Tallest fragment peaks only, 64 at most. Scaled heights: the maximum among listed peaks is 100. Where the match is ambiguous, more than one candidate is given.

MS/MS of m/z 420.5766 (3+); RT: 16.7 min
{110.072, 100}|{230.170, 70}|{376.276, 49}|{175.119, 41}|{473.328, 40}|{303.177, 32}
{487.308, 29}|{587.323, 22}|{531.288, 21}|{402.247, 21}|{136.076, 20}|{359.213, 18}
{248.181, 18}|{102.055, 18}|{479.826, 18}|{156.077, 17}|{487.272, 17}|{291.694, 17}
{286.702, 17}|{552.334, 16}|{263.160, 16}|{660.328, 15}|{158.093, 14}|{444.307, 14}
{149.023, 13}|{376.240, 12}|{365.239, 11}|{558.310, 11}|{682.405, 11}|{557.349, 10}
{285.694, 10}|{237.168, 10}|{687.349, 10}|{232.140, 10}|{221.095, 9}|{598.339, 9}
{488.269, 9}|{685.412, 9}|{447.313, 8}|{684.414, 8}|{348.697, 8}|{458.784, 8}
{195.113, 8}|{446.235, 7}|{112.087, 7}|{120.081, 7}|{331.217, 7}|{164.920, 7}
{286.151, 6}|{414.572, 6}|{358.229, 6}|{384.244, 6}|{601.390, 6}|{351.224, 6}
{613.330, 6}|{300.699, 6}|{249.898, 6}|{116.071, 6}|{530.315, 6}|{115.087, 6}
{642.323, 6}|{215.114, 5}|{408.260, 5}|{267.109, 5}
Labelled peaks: {"intact tag": 230.170, "y1": 175.119, "y3": 303.177, "b2": 487.308, "y5": 531.288, "y4": 402.247, "a1": 102.055, "b3-18^2+": 291.694, "y6": 660.328, "y1-17": 158.093, "y2": 232.140, "Imm-R-17": 112.087, "y3-17": 286.151, "precursor-18^3+": 414.572, "b3^2+": 300.699, "y6-18": 642.323, "y2-17": 215.114}
Top candidate: EK[TMT6plex]LEEVAGR [0.99]
Modifications: a TMT 6/10/11-plex tag on K2 | Mass error: -0.3 ppm | Matched intensity: 34% | Protein match: Arginine kinase (Q9NH48) | Protein positions: 295-303 | Precursor neutral mass: 1258.708 Da

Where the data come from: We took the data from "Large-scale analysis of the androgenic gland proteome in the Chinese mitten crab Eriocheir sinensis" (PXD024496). Species sampled: Eriocheir sinensis. Experimental condition: material: androgenic gland. Protein cleavage by trypsin. Setup: Q Exactive HF, HCD.